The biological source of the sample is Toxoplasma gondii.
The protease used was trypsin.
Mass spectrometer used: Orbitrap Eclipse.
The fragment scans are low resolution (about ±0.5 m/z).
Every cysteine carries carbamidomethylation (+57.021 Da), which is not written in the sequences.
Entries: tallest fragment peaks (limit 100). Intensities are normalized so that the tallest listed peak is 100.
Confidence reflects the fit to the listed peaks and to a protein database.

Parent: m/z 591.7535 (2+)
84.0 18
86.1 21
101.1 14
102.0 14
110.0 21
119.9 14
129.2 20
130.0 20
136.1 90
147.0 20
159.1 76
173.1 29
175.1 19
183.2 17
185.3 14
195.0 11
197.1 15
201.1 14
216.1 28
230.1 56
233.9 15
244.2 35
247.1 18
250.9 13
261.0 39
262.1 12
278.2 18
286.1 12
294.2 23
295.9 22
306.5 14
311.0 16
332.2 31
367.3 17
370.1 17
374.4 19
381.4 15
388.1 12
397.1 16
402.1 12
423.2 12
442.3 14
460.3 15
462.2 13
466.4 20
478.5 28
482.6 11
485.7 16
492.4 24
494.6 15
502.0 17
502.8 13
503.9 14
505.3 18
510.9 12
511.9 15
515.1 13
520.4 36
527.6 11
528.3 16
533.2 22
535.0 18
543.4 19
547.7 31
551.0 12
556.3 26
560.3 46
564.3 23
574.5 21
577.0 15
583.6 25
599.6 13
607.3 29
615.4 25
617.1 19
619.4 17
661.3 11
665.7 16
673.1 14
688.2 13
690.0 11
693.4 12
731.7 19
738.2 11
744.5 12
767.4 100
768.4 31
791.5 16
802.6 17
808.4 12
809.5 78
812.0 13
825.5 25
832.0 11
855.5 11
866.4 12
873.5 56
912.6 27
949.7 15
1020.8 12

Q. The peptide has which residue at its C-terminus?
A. Lysine, symbol K.

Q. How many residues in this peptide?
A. The peptide has 10 residues.

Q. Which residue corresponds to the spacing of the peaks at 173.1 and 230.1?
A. The residue mass of glycine (G) is 57.0, which matches the gap of 57.0.

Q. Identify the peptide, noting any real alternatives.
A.
#1 DGGWCFQANK (firm, 99%)

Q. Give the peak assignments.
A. 261.0 y2; 332.2 y3; 460.3 y4; 607.3 y5; 767.4 y6; 173.1 b2; 230.1 b3; 129.2 y1-18; 244.2 y2-17; 442.3 y4-18; 159.1 imm W; 768.4 y6 isotope

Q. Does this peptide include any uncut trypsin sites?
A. No.

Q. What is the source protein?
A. fructose-bisphosphatase (TGME49_205380, A0A125YRB2), residues 364 to 373.